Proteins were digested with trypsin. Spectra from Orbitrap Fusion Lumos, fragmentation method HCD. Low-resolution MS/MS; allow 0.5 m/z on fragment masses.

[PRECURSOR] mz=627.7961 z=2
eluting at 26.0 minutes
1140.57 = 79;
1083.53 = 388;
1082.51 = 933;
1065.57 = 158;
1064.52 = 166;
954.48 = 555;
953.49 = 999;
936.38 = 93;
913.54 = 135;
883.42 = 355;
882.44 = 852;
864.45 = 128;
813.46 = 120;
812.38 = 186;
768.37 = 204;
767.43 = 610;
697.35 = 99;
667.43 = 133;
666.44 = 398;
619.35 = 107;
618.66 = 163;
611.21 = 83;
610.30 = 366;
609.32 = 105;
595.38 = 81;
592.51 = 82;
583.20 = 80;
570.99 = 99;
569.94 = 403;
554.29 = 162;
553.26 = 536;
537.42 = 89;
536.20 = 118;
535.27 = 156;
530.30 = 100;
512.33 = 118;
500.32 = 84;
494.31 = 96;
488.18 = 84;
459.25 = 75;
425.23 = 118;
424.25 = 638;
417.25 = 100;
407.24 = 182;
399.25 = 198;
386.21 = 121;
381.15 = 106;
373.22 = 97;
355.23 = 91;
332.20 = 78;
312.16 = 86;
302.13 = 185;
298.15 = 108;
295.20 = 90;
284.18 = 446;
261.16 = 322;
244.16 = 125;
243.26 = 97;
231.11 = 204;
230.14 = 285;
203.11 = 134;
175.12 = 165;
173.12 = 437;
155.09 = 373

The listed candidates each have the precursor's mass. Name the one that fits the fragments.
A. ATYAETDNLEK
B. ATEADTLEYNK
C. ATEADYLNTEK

The answer is B, ATEADTLEYNK. Matched fragment ions of the b and y series: 7 for A, 13 for B and 9 for C.

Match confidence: 99%
Ions assigned: {"155.09": "b(2)-H2O", "173.12": "b(2)", "243.26": "y(2)-H2O", "244.16": "y(2)-NH3", "261.16": "y(2)", "284.18": "b(3)-H2O", "302.13": "b(3)", "355.23": "b(4)-H2O", "373.22": "b(4)", "407.24": "y(3)-NH3", "424.25": "y(3)", "425.23": "y(3) M+1", "488.18": "b(5)", "535.27": "y(4)-H2O", "553.26": "y(4)", "554.29": "y(4) M+1", "592.51": "y(10)++", "666.44": "y(5)", "667.43": "y(5) M+1", "767.43": "y(6)", "768.37": "y(6) M+1", "864.45": "y(7)-H2O", "882.44": "y(7)", "883.42": "y(7) M+1", "953.49": "y(8)", "954.48": "y(8) M+1", "1064.52": "y(9)-H2O", "1082.51": "y(9)", "1083.53": "y(9) M+1"}